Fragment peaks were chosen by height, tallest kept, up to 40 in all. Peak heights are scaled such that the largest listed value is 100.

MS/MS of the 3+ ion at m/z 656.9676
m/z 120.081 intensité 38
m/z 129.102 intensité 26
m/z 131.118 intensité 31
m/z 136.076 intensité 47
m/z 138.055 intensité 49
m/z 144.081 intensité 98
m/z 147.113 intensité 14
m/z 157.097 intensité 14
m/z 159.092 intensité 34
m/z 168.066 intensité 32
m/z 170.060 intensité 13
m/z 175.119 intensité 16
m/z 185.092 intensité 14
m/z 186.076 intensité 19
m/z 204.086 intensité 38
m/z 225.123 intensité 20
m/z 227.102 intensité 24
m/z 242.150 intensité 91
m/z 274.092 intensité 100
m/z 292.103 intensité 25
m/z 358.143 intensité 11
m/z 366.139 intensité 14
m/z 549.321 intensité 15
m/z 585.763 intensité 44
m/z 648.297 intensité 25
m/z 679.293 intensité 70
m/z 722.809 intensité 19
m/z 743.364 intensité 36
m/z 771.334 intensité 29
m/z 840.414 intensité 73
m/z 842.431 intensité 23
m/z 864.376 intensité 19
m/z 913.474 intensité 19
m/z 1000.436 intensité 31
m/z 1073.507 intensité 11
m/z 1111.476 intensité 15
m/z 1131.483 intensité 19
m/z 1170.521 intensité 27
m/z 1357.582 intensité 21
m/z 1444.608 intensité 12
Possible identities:
- IQWPSPEMC(cam)PAC(cam)HTVR, probability 99%
Chemical formula: C84H129N25O24S3
Monoisotopic mass: 1967.8804 Da
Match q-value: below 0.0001
Protein match: Sulfhydryl oxidase (qsox1, A0A8C4HSY1)
Species: Dicentrarchus labrax
Observed mass: 1967.881 Da
Residues the ladder does not order: I1-Q2, P6-E7, A11-V15
Matched peaks:
m/z 120.081 intensité 38 "unknown"
m/z 129.102 intensité 26 "unknown"
m/z 131.118 intensité 31 "unknown"
m/z 136.076 intensité 47 "unknown"
m/z 138.055 intensité 49 "unknown"
m/z 144.081 intensité 98 "unknown"
m/z 147.113 intensité 14 "unknown"
m/z 157.097 intensité 14 "unknown"
m/z 159.092 intensité 34 "imm W"
m/z 168.066 intensité 32 "unknown"
m/z 170.060 intensité 13 "unknown"
m/z 175.119 intensité 16 "y1"
m/z 185.092 intensité 14 "unknown"
m/z 186.076 intensité 19 "unknown"
m/z 204.086 intensité 38 "unknown"
m/z 225.123 intensité 20 "b2-NH3"
m/z 227.102 intensité 24 "unknown"
m/z 242.150 intensité 91 "b2"
m/z 274.092 intensité 100 "unknown"
m/z 292.103 intensité 25 "unknown"
m/z 358.143 intensité 11 "internal PEM"
m/z 366.139 intensité 14 "unknown"
m/z 549.321 intensité 15 "unknown"
m/z 585.763 intensité 44 "unknown"
m/z 648.297 intensité 25 "unknown"
m/z 679.293 intensité 70 "y11^2"
m/z 722.809 intensité 19 "y12^2"
m/z 743.364 intensité 36 "y6"
m/z 771.334 intensité 29 "y13^2"
m/z 840.414 intensité 73 "y7"
m/z 842.431 intensité 23 "unknown"
m/z 864.376 intensité 19 "y14^2"
m/z 913.474 intensité 19 "unknown"
m/z 1000.436 intensité 31 "y8"
m/z 1073.507 intensité 11 "unknown"
m/z 1111.476 intensité 15 "b9-H2O"
m/z 1131.483 intensité 19 "y9"
m/z 1170.521 intensité 27 "unknown"
m/z 1357.582 intensité 21 "y11"
m/z 1444.608 intensité 12 "y12"

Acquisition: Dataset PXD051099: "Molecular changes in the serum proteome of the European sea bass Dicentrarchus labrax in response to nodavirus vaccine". The sample was obtained from Dicentrarchus labrax. Sample details: material: blood serum. Digestion was done with trypsin. Acquisition was done on Orbitrap Exploris 480.